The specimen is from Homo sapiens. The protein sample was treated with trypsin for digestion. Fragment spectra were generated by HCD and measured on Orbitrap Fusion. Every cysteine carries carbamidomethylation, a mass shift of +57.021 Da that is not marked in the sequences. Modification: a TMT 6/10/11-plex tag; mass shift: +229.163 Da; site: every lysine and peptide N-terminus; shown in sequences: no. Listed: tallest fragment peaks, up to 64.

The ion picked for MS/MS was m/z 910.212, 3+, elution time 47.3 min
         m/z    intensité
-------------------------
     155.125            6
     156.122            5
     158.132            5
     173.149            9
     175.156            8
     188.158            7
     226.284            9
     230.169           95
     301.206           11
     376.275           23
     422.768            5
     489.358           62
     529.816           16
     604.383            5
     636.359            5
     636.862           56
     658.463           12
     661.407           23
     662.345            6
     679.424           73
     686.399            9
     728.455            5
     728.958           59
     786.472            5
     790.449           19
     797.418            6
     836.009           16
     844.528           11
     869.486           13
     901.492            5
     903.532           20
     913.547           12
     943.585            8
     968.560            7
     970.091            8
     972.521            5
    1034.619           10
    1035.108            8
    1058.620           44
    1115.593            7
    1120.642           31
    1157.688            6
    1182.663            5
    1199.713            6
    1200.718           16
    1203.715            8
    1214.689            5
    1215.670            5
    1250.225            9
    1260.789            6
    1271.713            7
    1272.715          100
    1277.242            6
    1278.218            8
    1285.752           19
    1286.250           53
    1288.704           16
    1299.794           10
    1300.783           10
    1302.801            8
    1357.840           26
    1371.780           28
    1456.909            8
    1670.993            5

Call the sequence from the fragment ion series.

Precursor m/z 910.212, charge 3+, neutral mass 2727.614 Da.

For the y series, read from the C-terminus and start from water plus a proton (19.018):
y1 376.275: +357.257 = K(+229.16)
y2 489.358: +113.083 = L/I
y3 604.383: +115.025 = D
y4 661.407: +57.024 = G
y5 790.449: +129.042 = E
y6 903.532: +113.083 = L/I
y7 1260.789: +357.257 = K(+229.16)
y8 1357.840: +97.051 = P
y9 1456.909: +99.069 = V
y11 1670.993: +214.084 = a gap, perhaps D + V
The gap from the last y ion to the whole peptide (MH+) is 1057.63, which corresponds to residues not identified by this step

Start at 1.007 (a proton) and follow the b series from the N-terminus:
b1 301.206: +300.199 = A with the terminal +229.16
b2 658.463: +357.257 = K(+229.16)
b? 844.528: +186.065 = a gap, perhaps W, or A + D, or E + G
b? 1058.620: +214.092 = a gap, perhaps D + V
b? 1157.688: +99.068 = V
b? 1272.715: +115.027 = D
b? 1371.780: +99.065 = V

What the steps support is AK[186.065 Da][214.092 Da]VDVPKLEGDLK; they leave the rest open. L is written for L/I.

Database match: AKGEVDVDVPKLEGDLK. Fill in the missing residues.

- GE: calculated 186.064, observed 186.065
- VD: calculated 214.095, observed 214.092
Total: 2727.619 Da calculated, 2727.614 Da from the precursor.

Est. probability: 99%
Ions assigned: 376.275 -> y1, 489.358 -> y2, 604.383 -> y3, 661.407 -> y4, 790.449 -> y5, 903.532 -> y6, 1260.789 -> y7, 1357.840 -> y8, 679.424 -> y8(2+), 1456.909 -> y9, 728.958 -> y9(2+), 786.472 -> y10(2+), 1670.993 -> y11, 836.009 -> y11(2+), 301.206 -> b1, 658.463 -> b2, 844.528 -> b4, 422.768 -> b4(2+), 1058.620 -> b6, 529.816 -> b6(2+), 1157.688 -> b7, 1272.715 -> b8, 636.862 -> b8(2+), 1371.780 -> b9, 686.399 -> b9(2+), 913.547 -> b11(2+), 970.091 -> b12(2+), 1034.619 -> b13(2+), 1120.642 -> b15(2+), 869.486 -> int(PKLEGD), 230.169 -> cleaved tag